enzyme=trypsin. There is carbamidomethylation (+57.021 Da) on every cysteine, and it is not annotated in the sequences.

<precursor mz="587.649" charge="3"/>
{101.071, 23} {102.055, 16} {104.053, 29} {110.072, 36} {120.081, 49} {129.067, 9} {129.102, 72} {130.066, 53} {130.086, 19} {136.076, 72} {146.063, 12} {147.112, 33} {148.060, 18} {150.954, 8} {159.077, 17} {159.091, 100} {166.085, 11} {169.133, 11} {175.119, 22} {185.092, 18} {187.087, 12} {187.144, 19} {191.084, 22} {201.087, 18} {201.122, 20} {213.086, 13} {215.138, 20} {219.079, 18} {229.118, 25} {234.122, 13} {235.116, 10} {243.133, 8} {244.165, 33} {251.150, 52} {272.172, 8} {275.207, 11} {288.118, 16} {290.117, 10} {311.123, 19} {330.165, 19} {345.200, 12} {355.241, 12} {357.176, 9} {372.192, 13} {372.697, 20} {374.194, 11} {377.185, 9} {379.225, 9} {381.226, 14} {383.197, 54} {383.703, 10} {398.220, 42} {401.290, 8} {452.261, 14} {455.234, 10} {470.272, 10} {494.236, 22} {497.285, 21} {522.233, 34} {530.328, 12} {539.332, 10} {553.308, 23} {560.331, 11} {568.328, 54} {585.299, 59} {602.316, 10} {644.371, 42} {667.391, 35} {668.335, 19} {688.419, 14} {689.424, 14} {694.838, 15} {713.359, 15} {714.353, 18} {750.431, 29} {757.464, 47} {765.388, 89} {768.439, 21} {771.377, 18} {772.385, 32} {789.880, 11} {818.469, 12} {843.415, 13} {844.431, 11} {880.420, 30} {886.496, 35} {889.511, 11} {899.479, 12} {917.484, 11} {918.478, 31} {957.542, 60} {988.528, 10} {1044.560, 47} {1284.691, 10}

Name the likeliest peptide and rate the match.
LHFVAVTLDPDTAHPK
Estimated confidence: confident
Runners-up: none found

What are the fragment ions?
imm. H 110.072; imm. F 120.081; y1-H2O 129.102; y1-NH3 130.086; y1 147.112; y2 244.165; b2 251.150; int DTA 288.118; int TLD 330.165; y7-H2O++ 374.194; y3 381.226; y7++ 383.197; b3 398.220; y4 452.261; b4 497.285; int PDTAH 522.233; y5 553.308; b5 568.328; b6 667.391; y6 668.335; b7-H2O 750.431; y7 765.388; b7 768.439; y8 880.420
Likely co-fragmented peptide: RVVDDWANDGWGLKK (3+, m/z 586.97): y2 275.207; b4 470.272; b5 585.299; b6 771.377; y8 917.484